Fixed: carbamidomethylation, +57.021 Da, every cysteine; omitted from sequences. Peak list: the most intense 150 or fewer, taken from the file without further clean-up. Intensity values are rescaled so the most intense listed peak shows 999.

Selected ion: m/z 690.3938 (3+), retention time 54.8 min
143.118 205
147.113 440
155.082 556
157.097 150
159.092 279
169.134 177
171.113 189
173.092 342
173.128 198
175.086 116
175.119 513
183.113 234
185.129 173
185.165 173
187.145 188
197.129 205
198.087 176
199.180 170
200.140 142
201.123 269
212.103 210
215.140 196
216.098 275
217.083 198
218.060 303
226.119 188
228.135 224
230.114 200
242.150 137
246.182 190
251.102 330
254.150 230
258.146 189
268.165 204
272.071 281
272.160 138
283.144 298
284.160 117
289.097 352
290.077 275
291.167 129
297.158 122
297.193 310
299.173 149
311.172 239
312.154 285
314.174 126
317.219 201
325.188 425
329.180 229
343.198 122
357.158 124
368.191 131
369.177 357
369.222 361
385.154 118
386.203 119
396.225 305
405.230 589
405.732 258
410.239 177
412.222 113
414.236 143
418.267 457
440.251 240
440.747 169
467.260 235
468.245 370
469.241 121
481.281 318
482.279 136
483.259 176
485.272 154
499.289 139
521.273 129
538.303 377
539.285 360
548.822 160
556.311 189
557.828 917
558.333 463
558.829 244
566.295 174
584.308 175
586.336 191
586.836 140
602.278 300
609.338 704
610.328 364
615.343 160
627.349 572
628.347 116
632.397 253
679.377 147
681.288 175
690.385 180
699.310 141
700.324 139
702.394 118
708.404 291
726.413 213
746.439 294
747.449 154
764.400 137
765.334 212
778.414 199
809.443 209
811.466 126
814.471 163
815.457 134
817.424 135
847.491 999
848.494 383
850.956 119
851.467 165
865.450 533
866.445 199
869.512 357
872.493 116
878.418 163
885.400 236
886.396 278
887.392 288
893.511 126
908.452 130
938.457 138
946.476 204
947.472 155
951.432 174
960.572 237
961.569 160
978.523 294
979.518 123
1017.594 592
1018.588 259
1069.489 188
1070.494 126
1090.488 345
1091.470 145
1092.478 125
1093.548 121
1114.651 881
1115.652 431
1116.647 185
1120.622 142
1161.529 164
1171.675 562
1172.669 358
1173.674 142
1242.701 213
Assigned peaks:
  147.11 y1
  246.18 y2
  317.22 y3
  418.27 y4
  632.40 y6
  746.44 y7
  847.49 y8
  960.57 y9
  1017.59 y10
  1114.65 y11
  557.83 y11^2+
  1171.68 y12
  586.34 y12^2+
  1242.70 y13
  216.10 b2
  329.18 b3
  386.20 b4
  485.27 b5
  556.31 b6
  627.35 b7
  726.41 b8
  201.12 y4-NH3^2+
  548.82 y11-H2O^2+
  198.09 b2-H2O
  311.17 b3-H2O
  312.15 b3-NH3
  368.19 b4-H2O
  369.18 b4-NH3
  467.26 b5-H2O
  468.25 b5-NH3
  538.30 b6-H2O
  539.29 b6-NH3
  609.34 b7-H2O
  610.33 b7-NH3
  708.40 b8-H2O
  809.44 b9-H2O
  143.12 int IG-CO
  155.08 int GP
  157.10 int GV
  171.11 int IG
  173.09 int TA
  187.15 int LT-CO
  197.13 int LT-H2O
  212.10 int GPG
  215.14 int LT
  226.12 int AGP
  228.14 int GVA
  230.11 int TAG
  242.15 int VAA
  254.15 int AVT-H2O
  258.15 int SIG
  268.17 int PGL
  272.16 int AVT
  299.17 int GVAA
  325.19 int GPGL
  343.20 int AAVT
  483.26 int PGLTN
  584.31 int PGLTNT
  558.33 y11^2+ iso1
  558.83 y11^2+ iso2
  586.84 y12^2+ iso1
  628.35 b7 iso1
  747.45 y7 iso1
  848.49 y8 iso1
  961.57 y9 iso1
  1115.65 y11 iso1
  1116.65 y11 iso2
  1172.67 y12 iso1
  1173.67 y12 iso2
Top candidate: QSIGVAAVTAGPGLTNTITAVK [firm, 99%]
Modified residues: none; Formula: C90H157N25O30; Precursor mass error: +3.3 ppm; Explained intensity: 55%; Bond coverage: 19 of 21; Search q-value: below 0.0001; Observed mass: 2068.160 Da

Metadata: Enzyme: trypsin. Peptide fragmentation: HCD.